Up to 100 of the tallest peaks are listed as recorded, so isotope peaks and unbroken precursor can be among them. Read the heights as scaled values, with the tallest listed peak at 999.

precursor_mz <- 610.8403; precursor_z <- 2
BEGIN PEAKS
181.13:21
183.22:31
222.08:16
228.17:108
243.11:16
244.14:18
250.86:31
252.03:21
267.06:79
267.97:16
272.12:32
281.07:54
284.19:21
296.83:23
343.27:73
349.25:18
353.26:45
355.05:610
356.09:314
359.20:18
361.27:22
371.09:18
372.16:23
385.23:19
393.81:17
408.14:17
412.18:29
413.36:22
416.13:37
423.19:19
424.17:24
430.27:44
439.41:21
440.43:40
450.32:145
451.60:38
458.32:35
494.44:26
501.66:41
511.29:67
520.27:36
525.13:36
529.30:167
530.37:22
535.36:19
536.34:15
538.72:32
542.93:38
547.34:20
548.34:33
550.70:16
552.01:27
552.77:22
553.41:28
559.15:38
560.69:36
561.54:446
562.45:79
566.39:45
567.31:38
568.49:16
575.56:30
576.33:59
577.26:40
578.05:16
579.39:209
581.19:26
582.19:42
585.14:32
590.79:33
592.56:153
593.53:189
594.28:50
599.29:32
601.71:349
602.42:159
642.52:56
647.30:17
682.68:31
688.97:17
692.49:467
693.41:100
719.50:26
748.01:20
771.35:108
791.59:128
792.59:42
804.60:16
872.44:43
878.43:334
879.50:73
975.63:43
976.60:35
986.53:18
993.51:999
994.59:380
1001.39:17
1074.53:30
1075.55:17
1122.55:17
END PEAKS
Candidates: {"VKDSVLETTTK": 0.99}
PTMs: none
Monoisotopic mass: 1219.6660 Da
Cleavages seen: 9 of 10
Measured neutral mass: 1219.666 Da
Matched peaks: 228.17 (b2), 343.27 (b3), 412.18 (b4-H2O), 430.27 (b4), 450.32 (y4), 511.29 (b5-H2O), 529.30 (b5), 530.37 (b5 13C), 561.54 (y10^2), 579.39 (y5), 601.71 (prec-H2O^2), 642.52 (b6), 692.49 (y6), 693.41 (y6 13C), 771.35 (b7), 791.59 (y7), 792.59 (y7 13C), 872.44 (b8), 878.43 (y8), 879.50 (y8 13C), 975.63 (y9-H2O), 993.51 (y9), 994.59 (y9 13C), 1074.53 (b10), 1075.55 (b10 13C)

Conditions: The sample was sourced from Clostridioides difficile 050-P50-2011. The sample: material: cells (cytoplasmic proteome); genotype: wild type; treatment: low iron; dose: 0.2 µM iron; time: exponential growth phase; medium: Clostridium difficile minimal medium (CDMM). enzyme=trypsin. The peptide ions were fragmented by CID; the mass spectrometer was LTQ Orbitrap Elite. Fragment tolerance: 0.5 m/z.